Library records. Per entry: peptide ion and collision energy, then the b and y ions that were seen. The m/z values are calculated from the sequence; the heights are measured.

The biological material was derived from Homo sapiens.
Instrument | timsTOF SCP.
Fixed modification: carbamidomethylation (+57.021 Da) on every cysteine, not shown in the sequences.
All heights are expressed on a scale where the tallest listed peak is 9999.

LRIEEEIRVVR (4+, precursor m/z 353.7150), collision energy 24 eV
265.182,6747 [y4^2+]
270.192,6249 [b2]
274.187,4250 [y2]
321.724,9999 [y5^2+]
373.256,4333 [y3]
383.277,6747 [b3]
450.767,4499 [y7^2+]
512.319,4416 [b4]
515.288,5668 [y8^2+]

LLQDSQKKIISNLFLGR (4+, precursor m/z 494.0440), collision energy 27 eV
227.175,2676 [b2]
232.140,4650 [y2]
345.224,9999 [y3]
492.293,6435 [y4]
527.816,4013 [b9^2+]
584.358,6303 [b10^2+]
605.377,4267 [y5]
684.896,4394 [b12^2+]
685.352,2739 [b6]
719.420,1656 [y6]
806.452,3183 [y7]
919.536,1210 [y8]
941.541,4331 [b8]

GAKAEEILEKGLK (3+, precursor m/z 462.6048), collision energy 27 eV
260.197,2174 [y2]
287.682,3913 [y5^2+]
293.645,4021 [b6^2+]
317.218,5053 [y3]
328.198,3423 [b4]
344.224,3261 [y6^2+]
400.766,4294 [y7^2+]
445.313,3913 [y4]
457.241,5815 [b5]
465.287,4619 [y8^2+]
565.327,3315 [y10^2+]
574.356,4729 [y5]
586.283,9999 [b6]
620.351,2228 [b12^2+]
629.374,4946 [y11^2+]
664.893,2934 [y12^2+]
687.440,5815 [y6]
699.367,1305 [b7]
800.524,2934 [y7]
812.451,3967 [b8]
929.567,3044 [y8]
941.494,2391 [b9]

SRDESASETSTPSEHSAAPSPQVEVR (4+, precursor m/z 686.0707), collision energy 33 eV
274.187,4660 [y2]
359.167,4746 [b3]
364.208,8134 [y6^2+]
367.159,8134 [b7^2+]
403.230,9999 [y3]
407.725,6777 [y7^2+]
431.680,4660 [b8^2+]
456.251,7372 [y8^2+]
482.204,5336 [b9^2+]
488.210,3728 [b4]
491.769,4575 [y9^2+]
502.298,2373 [y4]
575.242,9149 [b5]
630.357,4406 [y5]
639.333,4406 [y12^2+]
646.279,4831 [b6]
703.855,7035 [y13^2+]
727.410,7118 [y6]
733.311,2712 [b7]
747.371,5507 [y14^2+]
795.897,4492 [y15^2+]
814.442,4152 [y7]
846.421,7626 [y16^2+]
862.354,6357 [b8]
889.937,4660 [y17^2+]
911.495,5336 [y8]
963.401,3813 [b9]
964.417,3559 [b19^2+]
982.532,4492 [y9]
1007.933,4831 [b20^2+]
1053.569,763 [y10]

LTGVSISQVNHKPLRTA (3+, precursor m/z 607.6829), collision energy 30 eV
343.221,3823 [y6^2+]
458.261,2942 [b5]
468.772,6962 [y8^2+]
518.307,5488 [y9^2+]
557.341,9999 [y5]
571.345,1960 [b6]
625.852,9804 [y11^2+]
682.394,5000 [y12^2+]
685.436,4804 [y6]
725.910,7060 [y13^2+]
775.444,7939 [y14^2+]
786.436,8334 [b8]
803.955,5390 [y15^2+]
822.494,5786 [y7]
854.479,6664 [y16^2+]
936.537,980 [y8]
1035.606,4018 [y9]

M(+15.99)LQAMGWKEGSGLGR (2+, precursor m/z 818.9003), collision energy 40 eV
261.127,5776 [b2]
389.185,6220 [b3]
402.246,6220 [y4]
460.222,9999 [b4]
489.278,7333 [y5]
546.299,7221 [y6]
591.263,5000 [b5]
675.342,7446 [y7]
803.437,5776 [y8]
834.364,4665 [b7]
1046.538,2444 [y10]

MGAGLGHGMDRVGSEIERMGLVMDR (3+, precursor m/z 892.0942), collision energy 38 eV
430.212,8710 [b5]
489.255,9999 [y8^2+]
520.255,4653 [y4]
610.318,8417 [y10^2+]
624.292,6039 [b7]
690.360,5644 [y6]
821.401,3960 [y7]
849.390,4951 [b17^2+]
874.451,6435 [y15^2+]
927.381,1089 [b10]

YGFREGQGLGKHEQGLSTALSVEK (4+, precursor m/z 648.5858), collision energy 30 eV
276.155,4113 [y2]
368.160,4516 [b3]
374.216,7255 [y7^2+]
375.224,726 [y3]
419.696,5727 [b7^2+]
448.206,4597 [b8^2+]
462.256,4597 [y4]
524.262,2661 [b4]
575.340,5966 [y5]
646.377,5244 [y6]
653.304,3466 [b5]
699.865,9999 [y13^2+]
710.326,2580 [b6]
730.357,6855 [b13^2+]
747.425,2741 [y7]
794.387,3225 [b14^2+]
822.898,3305 [b15^2+]
834.457,2178 [y8]
838.384,2983 [b7]
895.406,4838 [b8]
1004.562,1936 [y10]
1065.511,4838 [b10]
1065.540,887 [b20^2+]
1193.606,5405 [b11]

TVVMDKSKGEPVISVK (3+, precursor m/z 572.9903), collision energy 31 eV
201.123,954 [b2]
246.181,195 [y2]
300.192,1063 [b3]
321.713,2646 [y6^2+]
333.213,2473 [y3]
431.232,1996 [b4]
446.297,3427 [y4]
473.755,1518 [b9^2+]
478.792,1258 [y9^2+]
522.308,2104 [y10^2+]
538.276,1432 [b10^2+]
545.366,1778 [y5]
586.356,3276 [y11^2+]
586.803,1605 [b11^2+]
636.337,1670 [b12^2+]
642.419,3361 [y6]
643.869,1714 [y12^2+]
709.390,4035 [y13^2+]
758.924,9999 [y14^2+]
771.461,998 [y7]
808.458,1931 [y15^2+]
828.483,1432 [y8]
889.481,456 [b8]
956.578,2364 [y9]
1043.609,499 [y10]

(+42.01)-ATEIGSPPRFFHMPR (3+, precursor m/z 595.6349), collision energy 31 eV
215.103,4191 [b2]
344.145,5556 [b3]
403.212,1262 [y3]
514.251,2171 [b5]
540.271,2070 [y4]
592.811,3535 [y9^2+]
636.327,3586 [y10^2+]
664.838,9999 [y11^2+]
687.340,5654 [y5]
721.380,6464 [y12^2+]
785.901,2374 [y13^2+]
834.408,1616 [y6]
836.425,2929 [y14^2+]
990.509,3484 [y7]

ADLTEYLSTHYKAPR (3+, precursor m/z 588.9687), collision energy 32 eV
272.172,2307 [y2]
343.209,6811 [y3]
386.217,7250 [y6^2+]
401.203,3735 [b4]
471.304,8129 [y4]
480.257,8568 [y8^2+]
536.799,3845 [y9^2+]
618.330,5825 [y10^2+]
634.367,5165 [y5]
682.852,9447 [y11^2+]
733.375,9999 [y12^2+]
771.426,2746 [y6]
872.474,4943 [y7]
959.506,5165 [y8]
1072.590,2746 [y9]

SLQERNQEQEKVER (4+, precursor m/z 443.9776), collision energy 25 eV
304.162,5107 [y2]
330.687,4685 [y5^2+]
394.717,6738 [y6^2+]
403.230,9999 [y3]
459.238,3051 [y7^2+]
523.267,3474 [y8^2+]
531.325,3999 [y4]
557.268,474 [b9^2+]
614.326,2895 [b5]
658.339,3579 [y10^2+]
660.367,4685 [y5]
722.861,1316 [y11^2+]
728.369,1789 [b6]
786.890,3579 [y12^2+]
788.426,2737 [y6]
917.469,1632 [y7]

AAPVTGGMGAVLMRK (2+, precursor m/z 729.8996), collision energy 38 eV
240.134,6987 [b3]
303.214,7743 [y2]
339.203,5161 [b4]
434.254,5698 [y3]
440.250,9999 [b5]
547.338,5483 [y4]
554.293,7529 [b7]
646.407,4301 [y5]
717.444,9355 [y6]
742.355,4301 [b9]
774.465,7958 [y7]
962.527,3547 [y9]
1019.549,2580 [y10]
1120.597,3010 [y11]

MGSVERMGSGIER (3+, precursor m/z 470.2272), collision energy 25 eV
276.101,1366 [b3]
281.153,1025 [y5^2+]
304.162,236 [y2]
453.235,1166 [y8^2+]
474.267,542 [y4]
504.212,813 [b5]
517.756,2580 [y9^2+]
561.299,612 [y5]
567.290,2873 [y10^2+]
610.806,2590 [y11^2+]
618.321,1814 [y6]
639.317,9999 [y12^2+]
660.313,765 [b6]
749.361,860 [y7]
905.462,330 [y8]
992.429,106 [b10]